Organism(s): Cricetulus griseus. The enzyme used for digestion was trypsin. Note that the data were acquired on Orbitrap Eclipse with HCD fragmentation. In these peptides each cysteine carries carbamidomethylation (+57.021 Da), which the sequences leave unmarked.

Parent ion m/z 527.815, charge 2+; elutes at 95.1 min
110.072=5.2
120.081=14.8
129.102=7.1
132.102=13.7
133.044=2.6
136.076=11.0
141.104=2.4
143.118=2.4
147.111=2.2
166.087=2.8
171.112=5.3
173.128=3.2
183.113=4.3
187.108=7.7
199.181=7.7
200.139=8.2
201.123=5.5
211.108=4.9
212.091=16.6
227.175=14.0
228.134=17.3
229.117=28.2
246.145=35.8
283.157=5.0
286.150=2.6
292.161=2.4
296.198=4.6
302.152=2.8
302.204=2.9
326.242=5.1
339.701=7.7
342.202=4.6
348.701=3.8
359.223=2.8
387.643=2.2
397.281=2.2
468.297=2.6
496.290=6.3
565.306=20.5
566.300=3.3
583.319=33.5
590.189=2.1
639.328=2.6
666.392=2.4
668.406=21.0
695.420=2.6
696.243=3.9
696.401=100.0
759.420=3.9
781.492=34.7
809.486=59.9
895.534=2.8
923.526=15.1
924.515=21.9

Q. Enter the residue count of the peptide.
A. Residues: 9.

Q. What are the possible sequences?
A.
* REPLSLINL (near certain)

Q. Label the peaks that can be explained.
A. 132.102 [y1], 173.128 [internal LS-CO], 183.113 [internal LS-H2O], 199.181 [internal LI-CO], 201.123 [internal LS], 227.175 [internal LI], 228.134 [y2-H2O], 229.117 [y2-NH3], 246.145 [y2], 283.157 [b5-H2O^2], 286.150 [b2], 292.161 [b5^2], 339.701 [b6-H2O^2], 342.202 [y3-NH3], 348.701 [b6^2], 359.223 [y3], 496.290 [b4], 565.306 [b5-H2O], 566.300 [b5-NH3], 583.319 [b5], 668.406 [a6], 696.401 [b6], 781.492 [a7], 809.486 [b7], 895.534 [a8], 923.526 [b8]

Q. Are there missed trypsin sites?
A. After R1; 1 in total.

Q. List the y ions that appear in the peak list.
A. y1, y2 and y3.